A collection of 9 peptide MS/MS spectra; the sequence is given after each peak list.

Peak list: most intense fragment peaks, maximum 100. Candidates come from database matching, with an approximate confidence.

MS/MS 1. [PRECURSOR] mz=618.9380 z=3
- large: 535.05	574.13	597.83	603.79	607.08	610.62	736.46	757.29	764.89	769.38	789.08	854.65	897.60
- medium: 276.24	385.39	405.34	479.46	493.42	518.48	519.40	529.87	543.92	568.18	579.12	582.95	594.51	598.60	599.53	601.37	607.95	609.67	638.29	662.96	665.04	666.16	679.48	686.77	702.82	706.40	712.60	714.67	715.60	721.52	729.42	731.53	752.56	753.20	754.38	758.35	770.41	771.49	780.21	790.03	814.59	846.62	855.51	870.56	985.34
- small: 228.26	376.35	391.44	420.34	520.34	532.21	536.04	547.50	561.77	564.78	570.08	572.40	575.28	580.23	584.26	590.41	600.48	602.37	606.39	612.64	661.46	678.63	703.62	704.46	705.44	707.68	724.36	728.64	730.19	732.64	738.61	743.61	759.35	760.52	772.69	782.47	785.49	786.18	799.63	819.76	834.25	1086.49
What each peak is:
420.34,y_3
493.42,b_8²⁺
535.05,y_4
536.04,y_4 isotope
543.92,b_9²⁺
564.78,y_14³⁺
579.12,b_5
580.23,b_5 isotope
610.62,y_9²⁺
702.82,y_11²⁺
731.53,y_12²⁺
769.38,y_6
770.41,y_6 isotope
789.08,y_13²⁺
854.65,b_14²⁺
985.34,b_8
1086.49,b_9
Sequence: YDDGKGYWTFSDLC[+57.0215]K (0.99)
Mods: carbamidomethylation on C14
Mass error: -0.5 ppm
Matched intensity: 25%
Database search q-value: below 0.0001
Observed mass: 1853.792 Da
Residues the ladder does not order: Y7-W8, F10-S11, L13-C14

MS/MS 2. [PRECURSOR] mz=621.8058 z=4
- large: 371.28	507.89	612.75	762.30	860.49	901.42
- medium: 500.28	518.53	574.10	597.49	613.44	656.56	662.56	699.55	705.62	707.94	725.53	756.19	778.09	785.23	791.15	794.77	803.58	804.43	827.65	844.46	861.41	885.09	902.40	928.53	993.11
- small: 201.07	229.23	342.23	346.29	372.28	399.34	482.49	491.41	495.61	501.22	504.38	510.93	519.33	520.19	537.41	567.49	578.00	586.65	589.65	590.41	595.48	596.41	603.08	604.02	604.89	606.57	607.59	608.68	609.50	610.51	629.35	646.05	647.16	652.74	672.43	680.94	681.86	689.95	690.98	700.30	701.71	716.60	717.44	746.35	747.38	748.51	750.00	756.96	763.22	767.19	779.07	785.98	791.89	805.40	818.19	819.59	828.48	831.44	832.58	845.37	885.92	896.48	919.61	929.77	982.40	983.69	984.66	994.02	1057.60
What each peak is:
201.07,b_2
371.28,y_3
372.28,y_3 isotope
500.28,y_4
501.22,y_4 isotope
518.53,b_9²⁺
590.41,b_16³⁺
610.51,y_11-H2O²⁺
629.35,y_5
662.56,b_18³⁺
705.62,b_19³⁺
707.94,y_19³⁺
725.53,y_13²⁺
762.30,y_20³⁺
778.09,b_14²⁺
791.15,y_21³⁺
827.65,b_15²⁺
831.44,y_7
885.09,b_16²⁺
901.42,y_16-H2O²⁺
928.53,b_17²⁺
993.11,b_18²⁺
1057.60,b_19²⁺
Sequence: LSYSVDRDVPDHAVVDSEEPVR (0.99)
Mods: none
Mass error: +0.5 ppm
Matched intensity: 41%
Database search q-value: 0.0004
Source protein: Protein lap4 (CGI_10025025, K1QIL3)
Protein positions: 443-464
Taxon: Magallana gigas
Observed mass: 2483.194 Da
Residues the ladder does not order: S4-V9, P10-V14, P20-R22

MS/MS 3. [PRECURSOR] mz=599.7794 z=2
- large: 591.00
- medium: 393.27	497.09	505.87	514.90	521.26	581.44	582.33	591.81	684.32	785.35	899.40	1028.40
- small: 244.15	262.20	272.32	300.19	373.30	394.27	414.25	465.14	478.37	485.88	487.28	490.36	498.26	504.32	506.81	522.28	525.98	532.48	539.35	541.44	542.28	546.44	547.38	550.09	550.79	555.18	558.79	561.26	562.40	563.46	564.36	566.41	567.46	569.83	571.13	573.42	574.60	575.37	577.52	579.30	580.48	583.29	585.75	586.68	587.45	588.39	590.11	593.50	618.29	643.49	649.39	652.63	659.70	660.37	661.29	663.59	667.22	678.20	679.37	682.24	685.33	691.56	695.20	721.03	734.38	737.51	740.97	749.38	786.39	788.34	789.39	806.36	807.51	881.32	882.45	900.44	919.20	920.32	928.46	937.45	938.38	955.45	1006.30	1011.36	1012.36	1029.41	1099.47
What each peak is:
262.20,y_2
300.19,b_3
393.27,y_3
394.27,y_3 isotope
414.25,b_4
487.28,a_5
497.09,b_5-H2O
505.87,y_8-H2O²⁺
514.90,y_8²⁺
521.26,y_4
522.28,y_4 isotope
591.00,precursor-H2O²⁺
660.37,b_6-H2O
661.29,b_6-NH3
678.20,b_6
679.37,b_6 isotope
684.32,y_5
685.33,y_5 isotope
785.35,y_6
786.39,y_6 isotope
789.39,b_7-NH3
806.36,b_7
807.51,b_7 isotope
881.32,y_7-H2O
899.40,y_7
900.44,y_7 isotope
920.32,b_8-NH3
937.45,b_8
938.38,b_8 isotope
1028.40,y_8
1029.41,y_8 isotope
1099.47,y_9
Sequence: VAENTYQMSR (0.99)
Mods: none
Mass error: -0.5 ppm
Matched intensity: 61%
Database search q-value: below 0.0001
Observed mass: 1197.544 Da
Residues the ladder does not order: S9-R10

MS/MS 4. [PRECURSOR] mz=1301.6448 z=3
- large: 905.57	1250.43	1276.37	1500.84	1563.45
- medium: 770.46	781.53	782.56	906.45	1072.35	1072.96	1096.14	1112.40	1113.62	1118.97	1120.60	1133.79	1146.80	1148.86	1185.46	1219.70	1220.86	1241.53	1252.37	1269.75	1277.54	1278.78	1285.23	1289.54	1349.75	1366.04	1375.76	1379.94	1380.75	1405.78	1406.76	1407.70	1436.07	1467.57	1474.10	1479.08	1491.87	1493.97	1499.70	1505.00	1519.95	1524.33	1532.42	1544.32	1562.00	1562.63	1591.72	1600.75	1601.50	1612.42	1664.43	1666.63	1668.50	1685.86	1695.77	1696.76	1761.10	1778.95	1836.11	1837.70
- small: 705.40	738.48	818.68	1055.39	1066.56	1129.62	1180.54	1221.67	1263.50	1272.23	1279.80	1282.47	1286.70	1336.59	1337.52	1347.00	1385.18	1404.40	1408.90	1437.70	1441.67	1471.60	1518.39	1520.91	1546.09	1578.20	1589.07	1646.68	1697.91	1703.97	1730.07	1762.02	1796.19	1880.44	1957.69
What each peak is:
705.40,y_6
781.53,b_7
818.68,y_7
905.57,y_8
906.45,y_8 isotope
1120.60,b_10
1133.79,b_20²⁺
1146.80,y_10
1219.70,b_11
1405.78,b_13
1406.76,b_13 isotope
1499.70,b_26²⁺
1500.84,b_14-H2O
1562.00,y_27²⁺
1664.43,b_29²⁺
1778.95,b_31²⁺ or y_16-NH3
Sequence: DIRPEAVPEIVSVLQDWC[+57.0215]TGC[+57.0215]EAMLQSIETQISK (0.90)
Mods: carbamidomethylation on C18 and carbamidomethylation on C21
Mass error: +5.8 ppm
Matched intensity: 20%
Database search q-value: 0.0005
Observed mass: 3901.913 Da
Residues the ladder does not order: D1-V7, P8-I10, S12-V13, L14-G20, C21-M24, L25-Q26, T30-K34

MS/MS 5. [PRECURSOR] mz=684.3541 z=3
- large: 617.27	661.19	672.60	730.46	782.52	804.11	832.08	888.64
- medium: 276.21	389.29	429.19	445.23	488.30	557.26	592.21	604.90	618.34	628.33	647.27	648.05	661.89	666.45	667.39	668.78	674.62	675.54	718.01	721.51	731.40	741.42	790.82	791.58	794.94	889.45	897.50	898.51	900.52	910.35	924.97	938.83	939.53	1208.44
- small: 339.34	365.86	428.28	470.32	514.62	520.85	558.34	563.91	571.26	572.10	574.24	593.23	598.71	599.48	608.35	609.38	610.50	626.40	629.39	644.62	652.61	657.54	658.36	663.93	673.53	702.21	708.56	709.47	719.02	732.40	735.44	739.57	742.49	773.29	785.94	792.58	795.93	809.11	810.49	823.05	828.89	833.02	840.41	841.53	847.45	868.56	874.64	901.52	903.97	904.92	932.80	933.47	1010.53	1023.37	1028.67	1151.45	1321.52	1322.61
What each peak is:
276.21,y_2
365.86,y_6²⁺
389.29,y_3
445.23,b_4
470.32,y_4-H2O
488.30,y_4
571.26,y_10²⁺
574.24,b_5-H2O
592.21,b_5
593.23,b_5 isotope
604.90,b_11²⁺
617.27,y_5
618.34,y_5 isotope
661.19,b_12²⁺
718.01,b_13²⁺
721.51,y_13-H2O²⁺
730.46,y_6
731.40,y_6 isotope
782.52,b_14²⁺
794.94,y_14-H2O²⁺
804.11,y_14²⁺
832.08,b_15²⁺
868.56,y_15²⁺
888.64,b_16²⁺
900.52,y_8
901.52,y_8 isotope
910.35,b_8
933.47,y_16²⁺
1023.37,b_9
1028.67,y_9
1151.45,b_10
1208.44,b_11
1321.52,b_12
1322.61,b_12 isotope
Sequence: SVEEFGNM[+15.9949]IQGIIEVLTR (0.99)
Mods: oxidation on M8
Mass error: -0.0 ppm
Matched intensity: 49%
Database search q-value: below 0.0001
Observed mass: 2050.040 Da
Residues the ladder does not order: S1-V2, G6-M8, T17-R18

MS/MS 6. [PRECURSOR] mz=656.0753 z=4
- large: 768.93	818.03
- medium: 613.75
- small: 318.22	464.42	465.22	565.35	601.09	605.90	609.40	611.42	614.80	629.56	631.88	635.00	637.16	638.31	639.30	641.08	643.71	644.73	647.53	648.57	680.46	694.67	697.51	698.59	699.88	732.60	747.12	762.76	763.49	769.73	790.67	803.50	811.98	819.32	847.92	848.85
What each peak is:
605.90,b_11-H2O²⁺
631.88,y_10²⁺
697.51,y_11²⁺
768.93,y_19³⁺
818.03,y_20³⁺
847.92,y_14²⁺
Sequence: GIFPIHYVDSVMSEWTVDVDRR (0.90)
Mods: none
Mass error: -0.9 ppm
Matched intensity: 66%
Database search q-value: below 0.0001
Observed mass: 2620.272 Da
Residues the ladder does not order: G1-I2, P4-V8, D9-V11, S13-R22

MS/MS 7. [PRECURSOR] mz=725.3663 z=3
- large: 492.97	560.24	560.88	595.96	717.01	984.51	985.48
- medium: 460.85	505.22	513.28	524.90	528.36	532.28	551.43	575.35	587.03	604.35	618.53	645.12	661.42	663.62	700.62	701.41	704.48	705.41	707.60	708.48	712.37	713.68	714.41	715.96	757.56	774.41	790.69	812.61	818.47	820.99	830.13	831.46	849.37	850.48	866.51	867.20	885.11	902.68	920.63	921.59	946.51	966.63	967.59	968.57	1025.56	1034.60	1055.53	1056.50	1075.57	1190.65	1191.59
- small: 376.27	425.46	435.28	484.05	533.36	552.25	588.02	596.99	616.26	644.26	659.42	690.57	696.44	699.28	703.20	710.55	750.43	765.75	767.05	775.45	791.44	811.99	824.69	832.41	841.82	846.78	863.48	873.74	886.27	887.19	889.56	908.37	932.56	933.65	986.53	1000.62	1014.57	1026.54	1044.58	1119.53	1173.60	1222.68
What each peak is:
492.97,y_8²⁺
524.90,b_10²⁺
532.28,y_4
560.24,b_11²⁺
595.96,b_12²⁺
661.42,y_5
663.62,y_12²⁺
750.43,b_7
757.56,b_15²⁺
774.41,y_6
775.45,y_6 isotope
830.13,y_15²⁺
831.46,b_8-H2O
849.37,b_8
850.48,b_8 isotope
873.74,y_16²⁺
966.63,y_18²⁺ or y_8-H2O
984.51,y_8
985.48,y_8 isotope
1000.62,b_19²⁺
1014.57,y_19-H2O²⁺
1055.53,y_9
1056.50,y_9 isotope
1119.53,b_11
1173.60,b_12-NH3
1190.65,b_12
1191.59,b_12 isotope
Sequence: QNVSSYAVAQAAPLLEQDNR (0.99)
Mods: none
Mass error: +0.3 ppm
Matched intensity: 39%
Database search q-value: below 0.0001
Observed mass: 2173.077 Da
Residues the ladder does not order: Q1-S4, Y6-A7, A9-Q10, P13-L14, Q17-N19

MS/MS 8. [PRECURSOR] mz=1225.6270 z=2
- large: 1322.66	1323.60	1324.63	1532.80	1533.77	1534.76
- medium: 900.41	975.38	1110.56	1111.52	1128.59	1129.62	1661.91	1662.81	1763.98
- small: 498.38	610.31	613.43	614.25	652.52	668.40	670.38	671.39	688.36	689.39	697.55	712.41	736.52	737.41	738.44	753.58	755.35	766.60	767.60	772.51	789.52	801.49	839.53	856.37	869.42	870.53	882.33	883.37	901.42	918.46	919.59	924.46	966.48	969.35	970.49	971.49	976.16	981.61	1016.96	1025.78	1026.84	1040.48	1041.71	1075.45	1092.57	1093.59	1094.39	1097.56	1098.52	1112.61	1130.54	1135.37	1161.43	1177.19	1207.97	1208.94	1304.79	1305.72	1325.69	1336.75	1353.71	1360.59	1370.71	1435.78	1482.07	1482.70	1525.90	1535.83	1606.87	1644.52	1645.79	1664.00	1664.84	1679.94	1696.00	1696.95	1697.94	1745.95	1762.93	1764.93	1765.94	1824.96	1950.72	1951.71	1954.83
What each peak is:
498.38,y_4
610.31,y_5-NH3
670.38,b_6-H2O
688.36,b_6
737.41,y_6-H2O
755.35,y_6
789.52,b_7
882.33,y_16²⁺
900.41,b_8-H2O
901.42,b_8-H2O isotope
918.46,b_8
969.35,y_8
975.38,y_17²⁺
1040.48,y_9
1097.56,y_10
1110.56,b_10-H2O
1111.52,b_10-NH3
1112.61,b_10-NH3 isotope
1128.59,b_10
1322.66,y_12
1336.75,b_12-NH3
1353.71,b_12
1435.78,y_13
1532.80,y_14
1661.91,y_15
1696.00,b_16
1696.95,b_16 isotope
1745.95,y_16-NH3
1762.93,y_16
Sequence: LTSVTWTEPIPQGATIQESTYK (0.99)
Mods: none
Mass error: +0.7 ppm
Matched intensity: 35%
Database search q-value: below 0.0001
Observed mass: 2449.239 Da
Residues the ladder does not order: L1-T5, P11-Q12, T15-I16, Q17-E18, S19-K22

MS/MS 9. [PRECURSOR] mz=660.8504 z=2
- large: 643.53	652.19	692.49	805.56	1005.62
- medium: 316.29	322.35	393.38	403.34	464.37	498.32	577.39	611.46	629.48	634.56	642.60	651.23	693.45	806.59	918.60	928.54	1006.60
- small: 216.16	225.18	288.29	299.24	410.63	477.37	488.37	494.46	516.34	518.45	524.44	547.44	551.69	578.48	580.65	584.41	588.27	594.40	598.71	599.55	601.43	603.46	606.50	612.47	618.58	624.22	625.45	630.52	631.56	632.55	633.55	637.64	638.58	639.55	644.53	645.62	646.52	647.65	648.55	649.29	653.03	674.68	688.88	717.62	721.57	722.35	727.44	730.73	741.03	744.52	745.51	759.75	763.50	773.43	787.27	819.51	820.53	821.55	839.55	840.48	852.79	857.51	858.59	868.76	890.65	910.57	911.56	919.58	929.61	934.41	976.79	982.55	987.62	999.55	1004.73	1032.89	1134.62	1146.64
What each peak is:
288.29,a_2
316.29,b_2
322.35,y_2
393.38,y_3
403.34,b_3 or y_7²⁺
464.37,y_4
488.37,a_4
498.32,b_4-H2O
516.34,b_4
577.39,y_5
578.48,y_5 isotope
611.46,b_5-H2O
612.47,b_5-H2O isotope
629.48,b_5
630.52,b_5 isotope
652.19,precursor-H2O²⁺
692.49,y_6
693.45,y_6 isotope
744.52,b_6
745.51,b_6 isotope
805.56,y_7
806.59,y_7 isotope
839.55,b_7-H2O
857.51,b_7
858.59,b_7 isotope
910.57,b_8-H2O
918.60,y_8
919.58,y_8 isotope
928.54,b_8
929.61,b_8 isotope
999.55,b_9
1005.62,y_9
1006.60,y_9 isotope
1134.62,y_10
1146.64,b_10
Sequence: WESLIDLAAFR (0.99)
Mods: none
Mass error: -0.9 ppm
Matched intensity: 61%
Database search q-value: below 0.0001
Observed mass: 1319.686 Da
Residues the ladder does not order: none

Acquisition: The sample was obtained from Magallana gigas. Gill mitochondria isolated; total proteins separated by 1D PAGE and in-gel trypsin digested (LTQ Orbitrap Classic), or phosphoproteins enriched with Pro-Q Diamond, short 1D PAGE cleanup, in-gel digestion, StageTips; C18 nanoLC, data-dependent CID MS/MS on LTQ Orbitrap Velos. Proteins were digested with trypsin. Fragments were measured at unit resolution, so match them within 0.5 m/z.